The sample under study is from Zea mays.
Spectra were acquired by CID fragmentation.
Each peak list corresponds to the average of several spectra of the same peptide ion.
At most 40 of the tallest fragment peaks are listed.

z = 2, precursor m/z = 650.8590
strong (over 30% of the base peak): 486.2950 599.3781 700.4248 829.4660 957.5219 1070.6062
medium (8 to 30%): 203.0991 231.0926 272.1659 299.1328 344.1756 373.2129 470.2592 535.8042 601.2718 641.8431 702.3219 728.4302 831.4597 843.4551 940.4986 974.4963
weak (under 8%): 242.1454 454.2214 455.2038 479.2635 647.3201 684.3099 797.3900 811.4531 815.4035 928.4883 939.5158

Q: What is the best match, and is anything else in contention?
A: TEIQETLLTPR - very strong, 99%

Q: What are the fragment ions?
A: y2 (272.17), y3 (373.21), y4 (486.30), y5 (599.38), y6 (700.42), y7 (829.47), y8 (957.52), y8++ (479.26), y9 (1070.61), y9++ (535.80), b2 (231.09), b3 (344.18), b5 (601.27), b6 (702.32), b7 (815.40), b8 (928.49), y7-H2O (811.45), y8-H2O (939.52), y8-NH3 (940.50), y8-H2O++ (470.26), b4-H2O (454.22), b4-NH3 (455.20), b6-H2O (684.31), b7-H2O (797.39), a2 (203.10), precursor-H2O++ (641.84), int. IQ (242.15)

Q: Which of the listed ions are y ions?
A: y2, y3, y4, y5, y6, y7, y8 and y9.

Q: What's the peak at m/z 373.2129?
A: It is y3 at m/z 373.2129: the last 3 residues (TPR), charge 1+.

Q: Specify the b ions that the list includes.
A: b2, b3, b5, b6, b7 and b8.